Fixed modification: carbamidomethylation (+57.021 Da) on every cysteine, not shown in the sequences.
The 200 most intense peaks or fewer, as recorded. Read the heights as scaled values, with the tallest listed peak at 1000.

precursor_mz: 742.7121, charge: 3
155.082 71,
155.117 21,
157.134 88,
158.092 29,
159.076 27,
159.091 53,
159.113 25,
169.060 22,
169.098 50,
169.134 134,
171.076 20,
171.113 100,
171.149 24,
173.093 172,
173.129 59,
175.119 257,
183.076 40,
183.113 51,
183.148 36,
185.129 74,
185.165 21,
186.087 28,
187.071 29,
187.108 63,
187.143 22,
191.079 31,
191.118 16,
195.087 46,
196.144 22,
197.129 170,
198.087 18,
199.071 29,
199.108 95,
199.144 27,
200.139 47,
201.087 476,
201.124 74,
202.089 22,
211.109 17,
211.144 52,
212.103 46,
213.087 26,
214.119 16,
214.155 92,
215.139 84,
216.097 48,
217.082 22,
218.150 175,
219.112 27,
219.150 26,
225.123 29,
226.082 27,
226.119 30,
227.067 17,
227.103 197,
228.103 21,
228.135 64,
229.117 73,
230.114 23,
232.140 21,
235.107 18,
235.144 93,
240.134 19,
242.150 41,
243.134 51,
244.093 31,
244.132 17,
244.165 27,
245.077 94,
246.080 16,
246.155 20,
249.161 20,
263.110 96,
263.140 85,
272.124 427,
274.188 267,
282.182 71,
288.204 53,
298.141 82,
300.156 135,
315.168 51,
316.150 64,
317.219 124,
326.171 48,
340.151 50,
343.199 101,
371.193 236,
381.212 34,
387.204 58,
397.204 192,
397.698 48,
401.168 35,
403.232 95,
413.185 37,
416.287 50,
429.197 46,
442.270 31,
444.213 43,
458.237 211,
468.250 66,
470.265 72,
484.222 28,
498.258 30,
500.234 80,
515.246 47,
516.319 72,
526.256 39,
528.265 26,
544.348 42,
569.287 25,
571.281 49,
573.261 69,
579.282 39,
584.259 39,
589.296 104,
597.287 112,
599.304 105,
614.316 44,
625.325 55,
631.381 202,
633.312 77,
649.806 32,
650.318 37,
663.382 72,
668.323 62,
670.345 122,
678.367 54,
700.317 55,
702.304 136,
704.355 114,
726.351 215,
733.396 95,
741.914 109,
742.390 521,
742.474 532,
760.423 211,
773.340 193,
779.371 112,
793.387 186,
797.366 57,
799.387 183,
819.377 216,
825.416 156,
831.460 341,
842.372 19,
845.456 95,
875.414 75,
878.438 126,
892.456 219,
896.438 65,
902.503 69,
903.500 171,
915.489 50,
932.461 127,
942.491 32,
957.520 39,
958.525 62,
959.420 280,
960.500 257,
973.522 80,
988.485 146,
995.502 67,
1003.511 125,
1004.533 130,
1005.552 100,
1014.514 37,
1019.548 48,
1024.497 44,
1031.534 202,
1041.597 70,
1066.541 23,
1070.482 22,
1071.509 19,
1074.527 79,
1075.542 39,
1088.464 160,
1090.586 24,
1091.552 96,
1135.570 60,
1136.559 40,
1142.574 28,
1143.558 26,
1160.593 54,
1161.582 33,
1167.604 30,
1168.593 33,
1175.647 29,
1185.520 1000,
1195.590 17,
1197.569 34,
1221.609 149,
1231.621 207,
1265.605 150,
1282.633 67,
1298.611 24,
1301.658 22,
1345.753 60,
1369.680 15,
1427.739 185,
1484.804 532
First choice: AEAVVEAEPVAEAEAESQVVAK (confidence 99%)
Mods: none | Intensity explained: 28% | Bond coverage: 19 of 21 | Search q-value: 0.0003 | Taxon: Streptomyces rimosus | Precursor neutral mass: 2225.114 Da | Order taken from the database: A1-E2, A21-K22
Peak assignments: 159.113 = y3(2+), 173.093 = a2, 183.076 = b2-H2O, 200.139 = y2-H2O, 201.087 = b2, 201.124 = y2-NH3, 202.089 = b2 iso1, 218.150 = y2, 244.132 = a3, 272.124 = b3, 298.141 = internal AEP, 300.156 = internal EAV, 315.168 = internal SQV, 317.219 = y3, 326.171 = internal EPV, 343.199 = a4, 371.193 = b4, 401.168 = internal AEAE, 416.287 = y4, 429.197 = internal VEAE, 442.270 = a5, 444.213 = internal ESQV, 470.265 = b5, 544.348 = y5, 597.287 = internal PVAEAE, 599.304 = b6, 631.381 = y6, 670.345 = b7, 760.423 = y7, 799.387 = b8, 831.460 = y8, 896.438 = b9, 942.491 = y9-H2O, 960.500 = y9, 995.502 = b10, 1014.514 = y10-NH3, 1031.534 = y10, 1066.541 = b11, 1142.574 = y11-H2O, 1143.558 = y11-NH3, 1160.593 = y11, 1195.590 = b12, 1231.621 = y12, 1427.739 = y14

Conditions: Origin (species): Streptomyces rimosus subsp. rimosus. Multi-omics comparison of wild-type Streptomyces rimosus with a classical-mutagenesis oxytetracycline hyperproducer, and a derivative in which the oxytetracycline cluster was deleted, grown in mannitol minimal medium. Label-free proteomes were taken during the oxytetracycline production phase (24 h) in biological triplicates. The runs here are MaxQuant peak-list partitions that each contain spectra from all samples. Conditions of this sample: material: cells. For digestion, trypsin was used. Instrument of acquisition: Q Exactive HF. Fragment m/z values are singly charged equivalents where a charge could be assigned, and as recorded otherwise.